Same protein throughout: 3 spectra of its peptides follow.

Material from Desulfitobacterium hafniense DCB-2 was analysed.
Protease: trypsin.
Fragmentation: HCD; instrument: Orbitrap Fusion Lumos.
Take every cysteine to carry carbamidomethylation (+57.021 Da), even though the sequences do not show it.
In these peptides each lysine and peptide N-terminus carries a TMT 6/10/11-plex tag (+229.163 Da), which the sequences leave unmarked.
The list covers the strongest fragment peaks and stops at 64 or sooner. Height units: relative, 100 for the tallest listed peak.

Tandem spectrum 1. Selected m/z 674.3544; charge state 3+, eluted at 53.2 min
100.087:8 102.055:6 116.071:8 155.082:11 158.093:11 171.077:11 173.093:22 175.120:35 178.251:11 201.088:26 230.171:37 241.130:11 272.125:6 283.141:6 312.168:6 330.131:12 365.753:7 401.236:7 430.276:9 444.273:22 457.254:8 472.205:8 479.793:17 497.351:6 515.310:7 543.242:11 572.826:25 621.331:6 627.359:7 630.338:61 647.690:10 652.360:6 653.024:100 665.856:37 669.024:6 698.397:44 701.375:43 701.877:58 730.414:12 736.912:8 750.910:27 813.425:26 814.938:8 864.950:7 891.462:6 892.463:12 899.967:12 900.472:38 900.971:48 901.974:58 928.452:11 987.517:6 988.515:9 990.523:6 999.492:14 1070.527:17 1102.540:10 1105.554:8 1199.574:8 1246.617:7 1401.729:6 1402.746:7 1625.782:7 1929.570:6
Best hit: GNKEAADDAAVQAM(+15.99)R
Match confidence: 0.99
Assigned peaks: imm(E) = 102.055, y1-NH3 = 158.093, y1 = 175.120, whole tag = 230.171, int. EAA = 272.125, b2 = 401.236, b4^2+ = 444.273, y4-CH4SO = 457.254, b5^2+ = 479.793, b6^2+ = 515.310, b7^2+ = 572.826, b8-H2O^2+ = 621.331, y6-CH4SO = 627.359, b8^2+ = 630.338, parent-CH4SO^3+ = 653.024, b9^2+ = 665.856, y7-CH4SO = 698.397, b10^2+ = 701.375, b10^2+ isotope = 701.877, b11^2+ = 750.910, y8-CH4SO = 813.425, b12^2+ = 814.938, y9-CH4SO = 928.452, y10-CH4SO = 999.492, y11-CH4SO = 1070.527, y12-CH4SO = 1199.574

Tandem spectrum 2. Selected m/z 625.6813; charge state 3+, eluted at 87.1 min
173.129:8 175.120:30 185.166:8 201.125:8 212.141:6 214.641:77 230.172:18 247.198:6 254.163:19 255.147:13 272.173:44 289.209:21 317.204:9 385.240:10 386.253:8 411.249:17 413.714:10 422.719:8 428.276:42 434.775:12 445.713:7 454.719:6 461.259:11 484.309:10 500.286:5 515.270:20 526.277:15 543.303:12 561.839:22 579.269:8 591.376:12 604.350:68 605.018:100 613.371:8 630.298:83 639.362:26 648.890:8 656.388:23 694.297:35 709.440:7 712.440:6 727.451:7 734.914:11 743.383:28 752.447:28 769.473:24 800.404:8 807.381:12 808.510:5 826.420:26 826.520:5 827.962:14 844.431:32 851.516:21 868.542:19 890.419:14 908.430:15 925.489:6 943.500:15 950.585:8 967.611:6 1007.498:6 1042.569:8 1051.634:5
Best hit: SM(+15.99)DDLTVVILDRPR
Match confidence: 0.99
Assigned peaks: int. TV-CO = 173.129, y1 = 175.120, int. TV = 201.125, y3^2+ = 214.641, whole tag = 230.172, y2-H2O = 254.163, y2-NH3 = 255.147, y2 = 272.173, a1 = 289.209, b1 = 317.204, y6^2+ = 385.240, y3-NH3 = 411.249, y3 = 428.276, y7^2+ = 434.775, y8^2+ = 484.309, b3-CH4SO = 515.270, y4-NH3 = 526.277, y4 = 543.303, b3 = 579.269, y10^2+ = 591.376, parent-CH4SO^3+ = 604.350, b4-CH4SO = 630.298, y5-NH3 = 639.362, y11^2+ = 648.890, y5 = 656.388, b4 = 694.297, b5-CH4SO = 743.383, y6-NH3 = 752.447, y6 = 769.473, b5 = 807.381, b6-CH4SO = 844.431, y7-NH3 = 851.516, y7 = 868.542, b6-H2O = 890.419, b6 = 908.430, b7-CH4SO = 943.500, y8-NH3 = 950.585, y8 = 967.611, b7 = 1007.498, b8-CH4SO = 1042.569, y9-NH3 = 1051.634

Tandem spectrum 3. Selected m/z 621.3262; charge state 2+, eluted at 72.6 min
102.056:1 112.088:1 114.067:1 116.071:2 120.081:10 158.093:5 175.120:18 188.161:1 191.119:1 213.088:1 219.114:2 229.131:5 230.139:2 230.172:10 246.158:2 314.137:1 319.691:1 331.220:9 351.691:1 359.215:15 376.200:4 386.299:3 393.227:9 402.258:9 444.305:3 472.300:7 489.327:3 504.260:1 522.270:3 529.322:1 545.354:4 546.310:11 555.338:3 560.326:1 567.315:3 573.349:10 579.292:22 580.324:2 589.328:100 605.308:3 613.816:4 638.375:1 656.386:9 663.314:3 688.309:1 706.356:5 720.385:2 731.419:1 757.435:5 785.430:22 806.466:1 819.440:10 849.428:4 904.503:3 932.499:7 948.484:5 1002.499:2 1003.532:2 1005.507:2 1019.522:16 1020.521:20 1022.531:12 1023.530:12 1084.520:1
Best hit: ELTM(+15.99)EFAR
Match confidence: 0.99
Assigned peaks: imm(E) = 102.056, imm(R-NH3) = 112.088, imm(F) = 120.081, y1-NH3 = 158.093, y1 = 175.120, y2-NH3 = 229.131, whole tag = 230.172, y2 = 246.158, a1 = 331.220, b1 = 359.215, y3-NH3 = 376.200, y3 = 393.227, a2 = 444.305, b2 = 472.300, y4-H2O = 504.260, y4 = 522.270, a3 = 545.354, b3-H2O = 555.338, b3 = 573.349, parent-CH4SO^2+ = 589.328, y5-CH4SO = 605.308, b4-CH4SO = 656.386, y6-CH4SO = 706.356, b4 = 720.385, b5-CH4SO = 785.430, y7-CH4SO = 819.440, b5 = 849.428, b6-CH4SO = 932.499, b7-CH4SO = 1003.532

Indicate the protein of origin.
Fructose-1,6-bisphosphatase (Dhaf_4837, B8FZ80).

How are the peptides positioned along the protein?
ELTMEFAR (10-17), GNKEAADDAAVQAMR (33-47), SMDDLTVVILDRPR (159-172).

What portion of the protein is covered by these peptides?
The covered part amounts to 37 of 330 residues (11%).